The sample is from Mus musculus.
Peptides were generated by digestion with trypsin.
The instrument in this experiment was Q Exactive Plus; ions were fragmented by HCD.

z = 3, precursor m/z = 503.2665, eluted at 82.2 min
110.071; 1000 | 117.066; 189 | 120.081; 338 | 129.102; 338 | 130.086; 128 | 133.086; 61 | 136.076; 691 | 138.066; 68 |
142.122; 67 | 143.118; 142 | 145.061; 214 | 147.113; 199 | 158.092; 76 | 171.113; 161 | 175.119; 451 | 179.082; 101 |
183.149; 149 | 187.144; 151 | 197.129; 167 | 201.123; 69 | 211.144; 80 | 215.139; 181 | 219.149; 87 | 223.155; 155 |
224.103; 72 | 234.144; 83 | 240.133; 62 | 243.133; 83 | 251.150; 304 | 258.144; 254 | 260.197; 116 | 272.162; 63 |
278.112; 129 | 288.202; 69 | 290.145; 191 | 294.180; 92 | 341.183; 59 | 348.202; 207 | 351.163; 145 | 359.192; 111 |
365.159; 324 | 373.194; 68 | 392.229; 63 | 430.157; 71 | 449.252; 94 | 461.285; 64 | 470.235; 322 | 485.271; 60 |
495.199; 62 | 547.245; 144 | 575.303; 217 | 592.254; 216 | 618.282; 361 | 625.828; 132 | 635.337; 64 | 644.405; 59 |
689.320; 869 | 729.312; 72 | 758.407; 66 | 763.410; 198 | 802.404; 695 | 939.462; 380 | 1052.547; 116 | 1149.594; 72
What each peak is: 175.119 [y1 +R], 290.145 [y2 +D], 547.245 [y4 +QE], 618.282 [y5 +A], 689.320 [y6 +A], 802.404 [y7 +L], 939.462 [y8 +H], 470.235 [y8^2], 1052.547 [y9 +L], 1149.594 [y10 +P], 575.303 [y10^2], 625.828 [y11^2 +T], 145.061 [b2 +SG], 258.144 [b3 +L], 359.192 [b4 +T], 158.092 [y1-NH3], 240.133 [b3-H2O], 341.183 [b4-H2O], 117.066 [a2], 143.118 [int(GL-CO)], 171.113 [int(GL)], 183.149 [int(PL-CO)], 187.144 [int(LT-CO)], 197.129 [int(LT-H2O)], 211.144 [int(PL)], 215.139 [int(LT)], 223.155 [int(LH-CO)], 251.150 [int(LH)], 272.162 [int(GLT)], 348.202 [int(PLH)], 449.252 [int(TPLH)], 461.285 [int(PLHL)], 110.071 [imm H]
Putative IDs: {"SGLTPLHLAAQEDR": "99%"}
Mods: none
Elemental formula: C64H106N20O22
Monoisotopic mass: 1506.7791 Da
Precursor error: -0.9 ppm
Cleavages seen: 11 of 13
Protein match: Ankyrin-3 (Ank3, G5E8K5)
Residues: 679-692
Measured neutral mass: 1506.778 Da